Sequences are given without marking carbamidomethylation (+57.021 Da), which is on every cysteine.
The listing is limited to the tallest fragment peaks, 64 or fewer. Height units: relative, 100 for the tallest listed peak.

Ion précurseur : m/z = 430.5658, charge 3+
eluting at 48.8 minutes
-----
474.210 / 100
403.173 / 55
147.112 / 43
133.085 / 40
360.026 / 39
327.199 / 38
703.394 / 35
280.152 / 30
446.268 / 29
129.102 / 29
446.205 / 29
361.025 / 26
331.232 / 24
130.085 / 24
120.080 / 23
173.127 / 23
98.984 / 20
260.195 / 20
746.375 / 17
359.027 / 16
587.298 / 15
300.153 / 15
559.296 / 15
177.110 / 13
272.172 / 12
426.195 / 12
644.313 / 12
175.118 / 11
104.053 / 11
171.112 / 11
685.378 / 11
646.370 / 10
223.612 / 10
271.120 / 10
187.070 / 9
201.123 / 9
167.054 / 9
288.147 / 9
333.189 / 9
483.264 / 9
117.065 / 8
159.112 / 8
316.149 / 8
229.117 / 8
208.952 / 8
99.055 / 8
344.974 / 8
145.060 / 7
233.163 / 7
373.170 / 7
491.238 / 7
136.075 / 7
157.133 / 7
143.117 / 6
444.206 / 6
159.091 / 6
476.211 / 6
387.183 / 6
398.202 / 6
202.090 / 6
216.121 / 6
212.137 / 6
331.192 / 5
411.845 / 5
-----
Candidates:
1) MRDAIGSLDALK: near certain, 99%
Chemical formula: C54H96N16O18S
Precursor error: -4.1 ppm
Bonds covered: 8 of 11
Taxon: Nitrospira moscoviensis
Fragment ions: [(147.11, "y_1"), (260.20, "y_2"), (331.23, "y_3"), (646.37, "y_6"), (703.39, "y_7"), (288.15, "b_2"), (403.17, "b_3"), (202.09, "b_3^2"), (474.21, "b_4"), (587.30, "b_5"), (644.31, "b_6"), (129.10, "y_1-18"), (130.09, "y_1-17"), (685.38, "y_7-18"), (271.12, "b_2-17"), (559.30, "a_5"), (300.15, "internal DAI"), (316.15, "internal SLD"), (373.17, "internal GSLD"), (387.18, "internal SLDA"), (104.05, "immonium M")]

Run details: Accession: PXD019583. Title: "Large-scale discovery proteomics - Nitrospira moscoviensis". Organism of origin: Nitrospira moscoviensis. Sample details: run type: fraction series; strain: M-1; genome: NZ_CP011801.1; material: cells; medium: NOB mineral salts medium with nitrite; setting: membrane bioreactor, steady state; extract: soluble protein fraction, high pH reversed-phase fractionated; fraction: high pH fraction 4. Cleaved with trypsin. The spectra were recorded on Q Exactive.